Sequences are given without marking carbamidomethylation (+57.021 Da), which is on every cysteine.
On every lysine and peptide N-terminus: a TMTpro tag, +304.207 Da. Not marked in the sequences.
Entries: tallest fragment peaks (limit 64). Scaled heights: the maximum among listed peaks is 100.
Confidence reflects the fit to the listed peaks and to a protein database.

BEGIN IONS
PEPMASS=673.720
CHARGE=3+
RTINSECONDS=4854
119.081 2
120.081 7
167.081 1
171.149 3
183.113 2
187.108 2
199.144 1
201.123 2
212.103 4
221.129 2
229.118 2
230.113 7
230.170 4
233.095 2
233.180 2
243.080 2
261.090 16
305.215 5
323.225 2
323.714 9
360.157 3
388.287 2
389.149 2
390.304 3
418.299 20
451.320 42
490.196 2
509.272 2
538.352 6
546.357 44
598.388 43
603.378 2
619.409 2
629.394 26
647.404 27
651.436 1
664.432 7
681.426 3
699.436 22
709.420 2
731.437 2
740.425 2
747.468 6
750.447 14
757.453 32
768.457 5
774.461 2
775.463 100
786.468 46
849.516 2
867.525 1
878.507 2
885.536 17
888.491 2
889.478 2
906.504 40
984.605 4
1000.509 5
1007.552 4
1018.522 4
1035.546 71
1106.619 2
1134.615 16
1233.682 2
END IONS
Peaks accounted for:
  775.463 b4
  1035.546 b6
  786.468 y4
  546.357 b2
  598.388 y2
  451.320 y1
  906.504 b5
  757.453 b4-H2O
  647.404 b3
  629.394 b3-H2O
  699.436 y3
  418.299 b1
  885.536 y5
  261.090 int(ME)
  1134.615 b7
  230.113 int(QT)
  120.081 immonium F
  747.468 a4
  305.215 cleaved tag
  768.457 y4-H2O
  1018.522 b6-NH3
  1007.552 a6
  984.605 y6
  212.103 int(QT-H2O)
  360.157 int(MEV)
  681.426 y3-H2O
  171.149 int(VV-CO)
  390.304 a1
  389.149 int(QME)
  619.409 a3
  233.095 int(ME-CO)
  243.080 int(ME-H2O)
  201.123 int(EV-CO)
  878.507 a5
  187.108 int(VS)
  229.118 int(EV)
  888.491 b5-H2O
  490.196 int(TQME)
  1233.682 b8
  1106.619 a7
  889.478 b5-NH3
  199.144 int(VV)
  867.525 y5-H2O
Candidate: IQTQMEVVSTFK 99%
PTMs: only the fixed ones | Cleavages seen: 11 of 11 | Source protein: Plasma membrane calcium-transporting ATPase 3 (Atp2b3, Q64568) | Location: 1111-1122 | Taxon: Rattus norvegicus | Observed mass: 2018.138 Da

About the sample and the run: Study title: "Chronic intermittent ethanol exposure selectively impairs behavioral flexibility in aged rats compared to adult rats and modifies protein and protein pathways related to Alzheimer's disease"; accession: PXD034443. Organism: Rattus norvegicus. Conditions of this sample: material: hippocampus; time: young adult (8 weeks old at start); tmt mix: ethanol gavage and water gavage rats; fraction: 10. Enzyme: trypsin. The experiment used Q Exactive HF as its mass spectrometer.